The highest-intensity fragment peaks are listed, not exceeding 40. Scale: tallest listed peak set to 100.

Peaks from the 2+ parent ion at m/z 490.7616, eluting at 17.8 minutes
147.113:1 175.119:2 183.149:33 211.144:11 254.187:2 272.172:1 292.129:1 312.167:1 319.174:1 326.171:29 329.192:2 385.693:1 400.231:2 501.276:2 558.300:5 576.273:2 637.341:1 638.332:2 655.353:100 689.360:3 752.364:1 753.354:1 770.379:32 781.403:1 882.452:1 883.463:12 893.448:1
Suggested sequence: PLDPGTAGPR
Assignment confidence: 99%
Mods: none
Chemical formula: C42H69N13O14
Calculated monoisotopic mass: 979.5087 Da
Share of listed intensity explained: 95%
Protein's organism: Homo sapiens
Explained peaks: y(1)+ at 175.119, a(2)+ at 183.149, b(2)+ at 211.144, y(2)+ at 272.172, y(3)-NH3+ at 312.167, y(7)-H2O++ at 319.174, b(3)+ at 326.171, y(3)+ at 329.192, y(8)++ at 385.693, y(4)+ at 400.231, y(5)+ at 501.276, y(6)+ at 558.300, y(7)-H2O+ at 637.341, y(7)-NH3+ at 638.332, y(7)+ at 655.353, y(8)-H2O+ at 752.364, y(8)-NH3+ at 753.354, y(8)+ at 770.379, y(9)+ at 883.463

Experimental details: Source organism: Homo sapiens. The sample: strain: HEK293T; material: virus-like particles; genotype: GAG-FADD bait. Proteins were cut into peptides with trypsin. The peptide ions were fragmented by HCD.